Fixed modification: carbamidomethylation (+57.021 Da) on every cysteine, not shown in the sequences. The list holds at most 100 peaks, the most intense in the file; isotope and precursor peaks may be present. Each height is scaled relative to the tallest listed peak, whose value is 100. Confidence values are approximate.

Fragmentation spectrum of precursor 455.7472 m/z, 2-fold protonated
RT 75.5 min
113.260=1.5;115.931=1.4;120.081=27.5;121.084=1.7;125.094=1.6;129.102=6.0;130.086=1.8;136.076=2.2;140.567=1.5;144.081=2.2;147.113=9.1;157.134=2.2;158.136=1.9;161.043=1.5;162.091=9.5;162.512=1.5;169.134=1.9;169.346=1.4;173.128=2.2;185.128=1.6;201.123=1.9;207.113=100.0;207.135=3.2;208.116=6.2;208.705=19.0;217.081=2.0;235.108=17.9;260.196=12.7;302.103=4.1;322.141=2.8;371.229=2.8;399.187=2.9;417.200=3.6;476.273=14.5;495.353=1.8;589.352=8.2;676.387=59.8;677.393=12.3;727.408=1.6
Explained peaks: 147.11 (y(1)) | 260.20 (y(2)) | 476.27 (y(4)) | 589.35 (y(5)) | 676.39 (y(6)) | 235.11 (b(2)) | 322.14 (b(3)) | 129.10 (y(1)-H2O) | 130.09 (y(1)-NH3) | 371.23 (y(3)-H2O) | 207.11 (a(2)) | 173.13 (int SL-CO) | 201.12 (int SL) | 217.08 (int SE) | 417.20 (int SLSE) | 120.08 (imm F) | 121.08 (imm F M+1) | 208.12 (a(2) M+1) | 677.39 (y(6) M+1)
Best candidate: SFSLSELK [99%]
Mods: none
Monoisotopic mass: 909.4807 Da
Cleavages seen: 5 of 7
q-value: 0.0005
From protein: Glycerophosphodiester phosphodiesterase (BSQ49_00780, A0A3S6QLX8)
Position in protein: 68-75
Species: Liquorilactobacillus hordei
Neutral mass: 909.480 Da

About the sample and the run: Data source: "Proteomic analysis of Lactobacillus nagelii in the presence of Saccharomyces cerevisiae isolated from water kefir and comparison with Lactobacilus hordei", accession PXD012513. Cultures TCA-precipitated, acetone washed, urea lysis with glass-bead disruption, DTT reduction, chloroacetamide alkylation, trypsin digestion, C18 desalting; nanoLC C18 120 min gradient on Q Exactive HF, data-dependent HCD, label-free. Experimental condition: organism: Liquorilactobacillus hordei; strain: TMW 1.1822; material: whole culture cells; treatment: none (single culture); time: 10 hour; medium: water kefir medium. Protease: trypsin. The instrument in this experiment was Q Exactive HF; ions were fragmented by HCD.